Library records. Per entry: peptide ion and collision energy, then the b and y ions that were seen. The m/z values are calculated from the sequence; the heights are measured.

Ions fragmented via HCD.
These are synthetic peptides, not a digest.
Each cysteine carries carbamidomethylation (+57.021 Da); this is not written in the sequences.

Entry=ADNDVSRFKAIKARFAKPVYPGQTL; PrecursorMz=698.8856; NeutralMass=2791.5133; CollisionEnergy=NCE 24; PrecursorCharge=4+
|m/e|I|label|
|---:|---:|---:|
|132.102|0.28|y(1)|
|187.071|0.07|b(2)|
|233.150|0.83|y(2)|
|361.208|0.03|y(3)|
|416.141|0.07|b(4)|
|515.282|0.31|y(5)|
|517.257|0.03|b(9)^2|
|552.775|0.05|b(10)^2|
|609.317|0.06|b(11)^2|
|640.359|0.07|b(17)^3|
|673.365|0.05|b(12)^2|
|678.346|0.06|y(6)|
|705.732|0.14|b(19)^3|
|760.087|0.86|b(20)^3|
|792.438|0.16|b(21)^3|
|793.134|0.08|y(21)^3|
|811.445|0.27|b(22)^3|
|831.476|0.04|y(22)^3|
|854.131|1.00|b(23)^3|
|860.468|0.04|b(15)^2|
|869.490|0.15|y(23)^3|
|874.467|0.04|y(8)|
|880.515|0.08|y(16)^2|
|887.814|0.41|b(24)^3|
|895.987|0.06|b(16)^2|
|907.833|0.08|y(24)^3|
|1139.626|0.04|b(20)^2|

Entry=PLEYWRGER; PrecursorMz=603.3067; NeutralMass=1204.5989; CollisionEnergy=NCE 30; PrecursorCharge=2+
|m/e|I|label|
|---:|---:|---:|
|175.119|1.00|y(1)|
|211.144|0.52|b(2)|
|340.187|0.40|b(3)|
|361.183|0.30|y(3)|
|433.717|0.98|y(6)^2|
|498.238|0.24|y(7)^2|
|503.250|0.14|b(4)|
|517.284|0.05|y(4)|
|554.780|0.31|y(8)^2|
|689.329|0.03|b(5)|
|703.363|0.05|y(5)|
|845.430|0.11|b(6)|
|866.427|0.09|y(6)|
|995.469|0.14|y(7)|
|1031.495|0.67|b(8)|
|1108.553|0.04|y(8)|

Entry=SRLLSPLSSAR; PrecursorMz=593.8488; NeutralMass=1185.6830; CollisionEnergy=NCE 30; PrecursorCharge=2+
|m/e|I|label|
|---:|---:|---:|
|175.119|0.91|y(1)|
|244.140|0.40|b(2)|
|357.224|0.06|b(3)|
|420.220|0.06|y(4)|
|470.309|0.20|b(4)|
|550.333|0.07|y(10)^2|
|557.341|0.28|b(5)|
|630.357|0.86|y(6)|
|717.389|0.95|y(7)|
|767.477|0.27|b(7)|
|854.509|0.27|b(8)|
|941.541|0.25|b(9)|
|943.557|1.00|y(9)|
|1012.579|0.51|b(10)|

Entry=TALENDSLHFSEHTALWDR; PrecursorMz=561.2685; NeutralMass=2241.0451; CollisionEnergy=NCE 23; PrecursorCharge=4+
|m/e|I|label|
|---:|---:|---:|
|173.092|0.34|b(2)|
|175.119|0.02|y(1)|
|286.176|0.04|b(3)|
|381.201|0.01|y(6)^2|
|415.219|0.01|b(4)|
|449.730|0.01|y(7)^2|
|466.890|0.01|y(11)^3|
|476.225|0.02|y(3)|
|494.560|0.01|b(13)^3|
|514.251|0.01|y(8)^2|
|528.243|0.01|b(14)^3|
|533.595|0.02|y(13)^3|
|551.922|0.01|b(15)^3|
|557.767|0.02|y(9)^2|
|571.938|0.02|y(14)^3|
|589.309|0.04|y(4)|
|589.616|0.01|b(16)^3|
|609.952|0.12|y(15)^3|
|631.302|0.03|y(10)^2|
|644.289|0.01|b(6)|
|652.966|0.28|y(16)^3|
|660.346|0.05|y(5)|
|690.661|1.00|y(17)^3|
|699.831|0.04|y(11)^2|
|714.340|0.13|y(18)^3|
|741.336|0.02|b(13)^2|
|756.373|0.02|y(12)^2|
|761.394|0.03|y(6)|
|799.889|0.02|y(13)^2|
|857.403|0.02|y(14)^2|
|914.424|0.08|y(15)^2|
|978.945|0.03|y(16)^2|

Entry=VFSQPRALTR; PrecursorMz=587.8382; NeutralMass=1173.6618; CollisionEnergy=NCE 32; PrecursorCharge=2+
|m/e|I|label|
|---:|---:|---:|
|175.119|1.00|y(1)|
|247.144|0.41|b(2)|
|276.167|0.08|y(2)|
|334.176|0.11|b(3)|
|357.224|0.20|y(6)^2|
|421.254|0.06|y(7)^2|
|460.288|0.10|y(4)|
|464.770|0.17|y(8)^2|
|538.304|0.16|y(9)^2|
|713.442|0.05|y(6)|
|899.510|0.07|b(8)|
|928.532|0.06|y(8)|
|1000.557|0.30|b(9)|

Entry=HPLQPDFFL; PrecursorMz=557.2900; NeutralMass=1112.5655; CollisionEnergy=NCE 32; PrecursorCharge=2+
|m/e|I|label|
|---:|---:|---:|
|132.102|0.44|y(1)|
|235.119|0.31|b(2)|
|238.634|0.02|b(4)^2|
|279.170|0.46|y(2)|
|344.674|0.04|b(6)^2|
|348.203|0.07|b(3)|
|476.262|0.63|b(4)|
|638.318|0.04|y(5)|
|688.341|0.51|b(6)|
|835.410|1.00|b(7)|
|982.478|0.24|b(8)|